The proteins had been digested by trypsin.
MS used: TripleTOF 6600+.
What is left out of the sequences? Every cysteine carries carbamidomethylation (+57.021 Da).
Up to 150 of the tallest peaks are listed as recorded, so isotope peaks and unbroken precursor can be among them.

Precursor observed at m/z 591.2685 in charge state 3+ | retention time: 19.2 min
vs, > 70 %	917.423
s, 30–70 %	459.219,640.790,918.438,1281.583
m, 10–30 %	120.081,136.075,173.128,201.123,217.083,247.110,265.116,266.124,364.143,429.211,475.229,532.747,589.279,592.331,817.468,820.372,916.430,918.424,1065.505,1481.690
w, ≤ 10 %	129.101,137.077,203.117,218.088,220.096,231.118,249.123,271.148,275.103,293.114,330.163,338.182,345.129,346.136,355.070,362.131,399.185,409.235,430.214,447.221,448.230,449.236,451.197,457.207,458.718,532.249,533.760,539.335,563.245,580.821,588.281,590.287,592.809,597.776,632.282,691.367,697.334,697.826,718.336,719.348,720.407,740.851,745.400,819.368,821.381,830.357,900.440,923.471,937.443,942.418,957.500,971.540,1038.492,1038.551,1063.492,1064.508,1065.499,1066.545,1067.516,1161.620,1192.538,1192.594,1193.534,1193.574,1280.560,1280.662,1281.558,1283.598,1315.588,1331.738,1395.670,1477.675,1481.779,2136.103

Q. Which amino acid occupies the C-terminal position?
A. R, arginine.

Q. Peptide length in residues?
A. It contains 14 residues.

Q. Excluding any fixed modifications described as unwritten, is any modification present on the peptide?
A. No modification to report.

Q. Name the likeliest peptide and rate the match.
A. EYSLSEFPTENHYR, 0.99

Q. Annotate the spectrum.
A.
- 120.081: immonium F
- 136.075: immonium Y
- 265.116: a_2
- 275.103: b_2-18
- 293.114: b_2
- 338.182: y_2
- 362.131: b_3-18
- 458.718: y_7^2
- 532.249: y_8^2
- 589.279: y_4
- 590.287: y_4 isotope
- 718.336: y_5
- 819.368: y_6
- 916.430: y_7
- 1063.492: y_8
- 1192.538: y_9

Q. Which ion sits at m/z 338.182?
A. The ion y_2 gives the peak at m/z 338.182; it corresponds to the last 2 residues (YR), charge 1+.

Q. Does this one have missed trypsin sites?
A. No, none.

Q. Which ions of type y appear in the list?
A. y2, y4, y5, y6, y7, y8 and y9.

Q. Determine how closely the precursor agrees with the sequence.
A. Calculated m/z 591.2689 implies an error of -0.7 ppm.